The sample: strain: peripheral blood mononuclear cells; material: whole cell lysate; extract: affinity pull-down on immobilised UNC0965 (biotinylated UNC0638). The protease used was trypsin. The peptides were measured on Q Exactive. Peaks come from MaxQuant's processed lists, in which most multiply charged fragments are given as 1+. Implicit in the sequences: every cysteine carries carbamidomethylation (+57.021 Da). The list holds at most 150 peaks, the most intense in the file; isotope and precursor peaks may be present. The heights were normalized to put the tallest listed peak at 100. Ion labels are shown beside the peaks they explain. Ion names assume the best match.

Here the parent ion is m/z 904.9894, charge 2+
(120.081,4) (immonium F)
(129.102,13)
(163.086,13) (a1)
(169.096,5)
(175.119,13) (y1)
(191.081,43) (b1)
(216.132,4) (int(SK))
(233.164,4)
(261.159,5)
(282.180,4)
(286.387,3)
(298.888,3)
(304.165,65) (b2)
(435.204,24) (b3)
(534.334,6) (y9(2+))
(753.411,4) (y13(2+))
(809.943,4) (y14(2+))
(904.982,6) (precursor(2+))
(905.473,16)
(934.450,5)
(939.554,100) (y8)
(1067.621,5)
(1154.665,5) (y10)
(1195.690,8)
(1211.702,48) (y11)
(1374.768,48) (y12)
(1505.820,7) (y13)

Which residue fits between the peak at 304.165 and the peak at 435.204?
For a gap of 131.039, the match is methionine (M), with residue mass 131.040.

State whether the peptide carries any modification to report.
Yes. To be listed: carbamylation on the N-terminus.

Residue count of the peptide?
Number of residues: 15.

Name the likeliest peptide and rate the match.
1. [+43.0058]-FLMYGSKPQIAEIIR (prob. 0.90)

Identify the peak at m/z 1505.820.
The peak at m/z 1505.820 belongs to y13, i.e. the last 13 residues (MYGSKPQIAEIIR), charge 1+.

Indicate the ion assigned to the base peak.
m/z 939.554 is identified as y8, representing the last 8 residues (PQIAEIIR), charge 1+.